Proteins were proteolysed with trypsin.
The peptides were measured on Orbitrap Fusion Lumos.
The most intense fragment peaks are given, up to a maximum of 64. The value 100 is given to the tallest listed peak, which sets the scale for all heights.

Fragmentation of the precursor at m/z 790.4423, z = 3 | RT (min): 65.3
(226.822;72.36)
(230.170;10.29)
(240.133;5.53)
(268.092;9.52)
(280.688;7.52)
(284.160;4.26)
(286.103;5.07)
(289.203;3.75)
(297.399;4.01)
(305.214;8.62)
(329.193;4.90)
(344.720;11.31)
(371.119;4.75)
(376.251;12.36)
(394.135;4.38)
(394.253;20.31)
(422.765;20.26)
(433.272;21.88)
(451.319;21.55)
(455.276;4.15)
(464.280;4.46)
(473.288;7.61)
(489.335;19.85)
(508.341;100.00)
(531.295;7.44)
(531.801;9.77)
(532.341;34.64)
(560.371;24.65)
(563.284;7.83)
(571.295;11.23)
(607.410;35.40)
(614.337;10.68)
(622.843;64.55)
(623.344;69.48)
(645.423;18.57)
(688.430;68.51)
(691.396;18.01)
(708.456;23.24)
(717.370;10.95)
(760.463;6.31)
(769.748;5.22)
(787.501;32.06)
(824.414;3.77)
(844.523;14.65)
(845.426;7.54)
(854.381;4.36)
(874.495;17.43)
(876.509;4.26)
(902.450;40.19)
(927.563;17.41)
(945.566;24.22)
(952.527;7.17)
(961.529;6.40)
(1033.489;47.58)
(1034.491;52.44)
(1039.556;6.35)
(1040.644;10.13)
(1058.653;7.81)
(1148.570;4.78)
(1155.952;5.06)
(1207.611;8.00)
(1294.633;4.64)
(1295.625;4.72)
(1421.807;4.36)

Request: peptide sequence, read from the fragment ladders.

Taking the precursor at m/z 790.4423 with its charge of 3+, we get a neutral mass of 2368.305 Da.

y series from the C-terminal end, starting value H2O + H+ (19.018):
y1 451.319: +432.301 = K(+304.21)
y2 508.341: +57.022 = G
y3 607.410: +99.069 = V
y4 708.456: +101.046 = T
y6 952.527: +244.071 = a mass that would fit D + E, or M(+15.99) + P
y7 1039.556: +87.029 = S
Step from the last y ion to MH+: 1329.76 = a stretch of undetermined residues

From a start of one proton (1.007), the b ions read from the N-terminal end:
b1 376.251: +375.244 = A with the terminal +304.21
b2 489.335: +113.084 = L/I
b3 560.371: +71.036 = A
b4 688.430: +128.059 = Q
b5 787.501: +99.071 = V
b6 844.523: +57.022 = G
b7 945.566: +101.043 = T
b8 1058.653: +113.087 = L/I

From b 1058.653, y 1039.556 and the neutral mass: 272.11 = a stretch of undetermined residues

Combined: [+304.2071]-ALAQVGTL{272.11}S{244.071}TVGK[+304.2071]. These steps give only the mass of each gap. Leu and Ile weigh the same, so both are written L.

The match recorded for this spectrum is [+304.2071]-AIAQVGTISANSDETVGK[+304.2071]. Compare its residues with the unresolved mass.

272.11: SAN, 272.112 by calculation
244.071: DE, 244.070 by calculation
The peptide's calculated mass is 2368.309 Da.

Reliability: high
Identified fragments: y(1) 451.319, y(2) 508.341, y(3) 607.410, y(4) 708.456, y(6) 952.527, y(7) 1039.556, b(1) 376.251, b(2) 489.335, b(3) 560.371, b(4) 688.430, b(5) 787.501, b(6) 844.523, b(7) 945.566, b(8) 1058.653, y(9)-NH3 1207.611, y(10)-NH3 1294.633, b(7)-H2O 927.563, b(8)-H2O 1040.644, whole tag 305.214